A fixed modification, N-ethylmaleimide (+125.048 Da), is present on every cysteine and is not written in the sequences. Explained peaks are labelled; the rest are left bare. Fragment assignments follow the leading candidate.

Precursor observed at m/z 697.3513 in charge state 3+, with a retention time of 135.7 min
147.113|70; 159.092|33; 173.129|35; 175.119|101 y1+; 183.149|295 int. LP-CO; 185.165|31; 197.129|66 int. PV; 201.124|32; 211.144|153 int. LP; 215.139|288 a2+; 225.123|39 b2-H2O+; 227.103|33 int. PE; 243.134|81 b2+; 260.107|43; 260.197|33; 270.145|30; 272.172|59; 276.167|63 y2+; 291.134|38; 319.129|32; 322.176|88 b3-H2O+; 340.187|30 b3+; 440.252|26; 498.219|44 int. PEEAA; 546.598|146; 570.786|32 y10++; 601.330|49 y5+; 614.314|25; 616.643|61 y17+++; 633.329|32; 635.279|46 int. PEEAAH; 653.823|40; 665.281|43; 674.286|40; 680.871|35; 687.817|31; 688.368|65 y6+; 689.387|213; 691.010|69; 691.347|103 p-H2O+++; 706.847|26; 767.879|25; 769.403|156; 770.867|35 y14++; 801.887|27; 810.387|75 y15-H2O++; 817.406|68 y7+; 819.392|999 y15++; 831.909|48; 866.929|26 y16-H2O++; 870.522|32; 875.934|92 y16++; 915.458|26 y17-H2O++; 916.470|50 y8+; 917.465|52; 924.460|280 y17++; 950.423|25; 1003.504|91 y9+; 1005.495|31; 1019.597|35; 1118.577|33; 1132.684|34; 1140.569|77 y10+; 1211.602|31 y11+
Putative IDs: {"ELPLPEEAAHSVESPVETR": "99%"}
PTMs: none; Formula: C90H144N24O33; Precursor error: -0.3 ppm; Explained intensity: 68%; Cleavages seen: 13 of 18; Source protein: LD23835p (BubR1, Q7KN56); Residues: 682-700; Protein's organism: Drosophila melanogaster

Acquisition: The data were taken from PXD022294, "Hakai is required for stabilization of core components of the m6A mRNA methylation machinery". Sample organism: Drosophila melanogaster. The sample: strain: S2R+; material: cells; genotype: control knockdown (lacZ dsRNA). Enzyme used for proteolysis: trypsin. The spectra come from Q Exactive Plus, and fragmentation was by HCD.